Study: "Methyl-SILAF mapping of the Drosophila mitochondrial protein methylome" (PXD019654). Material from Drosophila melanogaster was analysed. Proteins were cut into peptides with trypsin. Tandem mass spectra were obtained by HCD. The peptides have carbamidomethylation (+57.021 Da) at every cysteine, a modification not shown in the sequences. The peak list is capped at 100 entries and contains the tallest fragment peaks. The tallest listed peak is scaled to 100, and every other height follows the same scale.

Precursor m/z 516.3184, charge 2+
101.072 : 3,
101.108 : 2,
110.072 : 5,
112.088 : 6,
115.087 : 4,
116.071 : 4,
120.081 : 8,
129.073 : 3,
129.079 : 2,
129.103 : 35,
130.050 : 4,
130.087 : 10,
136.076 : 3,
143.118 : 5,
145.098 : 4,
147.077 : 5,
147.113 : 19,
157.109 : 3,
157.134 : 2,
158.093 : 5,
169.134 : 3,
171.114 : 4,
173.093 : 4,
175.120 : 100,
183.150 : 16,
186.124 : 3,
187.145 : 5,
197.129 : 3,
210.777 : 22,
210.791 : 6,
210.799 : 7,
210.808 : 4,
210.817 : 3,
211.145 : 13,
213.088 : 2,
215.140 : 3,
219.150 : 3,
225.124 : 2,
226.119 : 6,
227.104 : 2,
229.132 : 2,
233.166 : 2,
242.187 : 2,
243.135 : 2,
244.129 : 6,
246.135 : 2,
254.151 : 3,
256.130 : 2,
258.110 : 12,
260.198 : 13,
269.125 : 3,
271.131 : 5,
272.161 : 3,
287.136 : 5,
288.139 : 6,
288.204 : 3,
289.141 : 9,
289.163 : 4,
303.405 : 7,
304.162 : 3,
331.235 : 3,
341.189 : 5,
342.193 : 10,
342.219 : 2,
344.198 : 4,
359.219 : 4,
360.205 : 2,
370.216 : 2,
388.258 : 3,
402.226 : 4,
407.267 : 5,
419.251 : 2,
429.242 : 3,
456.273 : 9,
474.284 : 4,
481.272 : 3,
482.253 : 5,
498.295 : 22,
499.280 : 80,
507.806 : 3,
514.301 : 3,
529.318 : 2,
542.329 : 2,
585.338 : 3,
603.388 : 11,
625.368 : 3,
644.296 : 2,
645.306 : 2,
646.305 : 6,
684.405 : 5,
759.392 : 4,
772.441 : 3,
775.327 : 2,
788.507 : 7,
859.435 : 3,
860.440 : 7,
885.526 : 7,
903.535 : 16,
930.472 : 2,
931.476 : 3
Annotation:
  101.108 a1
  120.081 imm F
  129.103 y1-H2O
  130.087 y1-NH3
  147.113 y1
  226.119 b2-H2O
  227.104 b2-NH3
  242.187 y2-H2O
  244.129 b2
  260.198 y2
  407.267 y3
  429.242 b4
  507.806 prec-NH3++
  603.388 y5
  625.368 b6
  772.441 b7
  788.507 y7
  885.526 b8
  903.535 y8
Likeliest peptide: KDGKPVFLK
Est. probability: 99%
Other candidates: none in contention
Calculated mass: 1030.6175 Da
Matched intensity: 23%
Residues the ladder does not order: G3-K4, P5-V6